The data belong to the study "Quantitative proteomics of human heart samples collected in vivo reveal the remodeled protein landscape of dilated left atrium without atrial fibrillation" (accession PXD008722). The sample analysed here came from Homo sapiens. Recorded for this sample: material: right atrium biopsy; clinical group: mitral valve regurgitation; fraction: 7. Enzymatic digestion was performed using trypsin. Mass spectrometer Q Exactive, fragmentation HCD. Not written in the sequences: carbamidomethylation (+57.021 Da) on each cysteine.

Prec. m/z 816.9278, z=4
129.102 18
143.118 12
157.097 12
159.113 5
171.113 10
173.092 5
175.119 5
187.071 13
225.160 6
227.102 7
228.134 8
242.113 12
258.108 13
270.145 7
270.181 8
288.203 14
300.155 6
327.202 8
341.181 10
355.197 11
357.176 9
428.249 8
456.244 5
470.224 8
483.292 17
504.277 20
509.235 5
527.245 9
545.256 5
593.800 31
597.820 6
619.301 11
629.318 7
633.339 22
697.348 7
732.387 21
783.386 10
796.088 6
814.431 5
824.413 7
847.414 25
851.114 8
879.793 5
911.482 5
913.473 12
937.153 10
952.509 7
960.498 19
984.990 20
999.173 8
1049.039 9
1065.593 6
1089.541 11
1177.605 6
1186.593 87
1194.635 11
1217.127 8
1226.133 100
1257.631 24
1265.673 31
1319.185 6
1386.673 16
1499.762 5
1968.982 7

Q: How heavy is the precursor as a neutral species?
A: That works out to 3263.682 Da: (m/z − 1.00728) × 4.

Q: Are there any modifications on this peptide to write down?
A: None.

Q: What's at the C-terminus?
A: R, that is, arginine.

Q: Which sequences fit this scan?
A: VGLGEATSVPGTVKPEDKLEAPELDLDSELR (prob. 0.99)

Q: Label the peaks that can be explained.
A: 129.102 a_2, 143.118 GL-CO internal, 157.097 b_2, 171.113 GL internal, 173.092 AT internal, 175.119 y_1, 187.071 GE internal, 227.102 PE internal, 228.134 GLG internal, 258.108 GEA internal, 270.181 b_3, 288.203 y_2, 300.155 LGE internal, 327.202 b_4, 341.181 SVPG internal, 355.197 KPE internal, 357.176 GLGE internal, 428.249 a_5, 456.244 b_5, 470.224 KPED internal, 483.292 PGTVK internal, 504.277 y_4, 593.800 y_10++, 619.301 y_5, 629.318 y_11++, 697.348 b_8-H2O, 732.387 y_6, 814.431 b_9, 847.414 y_7, 879.793 y_24+++, 911.482 b_10, 913.473 y_25+++, 937.153 y_26+++, 960.498 y_8, 984.990 y_17++, 999.173 y_28+++, 1049.039 y_18++, 1089.541 y_9, 1177.605 y_21++, 1186.593 y_10, 1217.127 y_22-H2O++, 1226.133 y_22++, 1257.631 y_11, 1319.185 y_24++, 1386.673 y_12, 1499.762 y_13, 1968.982 y_17

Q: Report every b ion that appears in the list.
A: b2, b3, b4, b5, b9 and b10.

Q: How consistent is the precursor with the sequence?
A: The error is +1.5 ppm, given a calculated m/z of 816.9266.

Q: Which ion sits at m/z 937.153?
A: m/z 937.153 is labelled y_26+++, which refers to the last 26 residues (ATSVPGTVKPEDKLEAPELDLDSELR), charge 3+.

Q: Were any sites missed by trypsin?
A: 1; cleavage was missed after K18.